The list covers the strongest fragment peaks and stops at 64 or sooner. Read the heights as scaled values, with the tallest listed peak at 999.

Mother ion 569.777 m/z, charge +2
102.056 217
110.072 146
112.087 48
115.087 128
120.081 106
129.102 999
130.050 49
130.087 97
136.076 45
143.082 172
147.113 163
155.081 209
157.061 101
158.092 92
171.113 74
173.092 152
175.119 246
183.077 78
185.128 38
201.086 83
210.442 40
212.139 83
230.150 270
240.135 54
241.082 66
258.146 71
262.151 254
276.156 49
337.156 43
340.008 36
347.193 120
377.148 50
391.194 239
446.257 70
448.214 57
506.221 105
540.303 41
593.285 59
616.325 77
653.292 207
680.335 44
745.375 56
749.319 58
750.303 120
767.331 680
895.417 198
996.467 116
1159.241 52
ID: AATKNFDESR
Probability: 99%
Next best: nothing close
PTMs: none; Elemental formula: C47H75N15O18; Share of listed intensity explained: 55%; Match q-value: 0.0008; Precursor neutral mass: 1137.539 Da; Residues whose order the peaks leave open: none
Fragment assignments:
102.056	immonium E
112.087	immonium R-NH3
115.087	a2
120.081	immonium F
143.082	b2
155.081	internal AT-H2O
158.092	y1-NH3
173.092	internal AT
175.119	y1
212.139	internal TK-H2O
230.150	internal TK
262.151	y2
377.148	internal NFD
391.194	y3
448.214	y7++
506.221	y4
653.292	y5
749.319	y6-H2O
750.303	y6-NH3
767.331	y6
996.467	y8

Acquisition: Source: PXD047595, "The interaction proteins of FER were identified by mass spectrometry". The analysed material came from Arabidopsis thaliana. The sample: genotype: FER-GFP transgenic; treatment: FER-GFP pull-down. enzyme=trypsin. Fragmentation by HCD; spectra measured on Q Exactive Plus.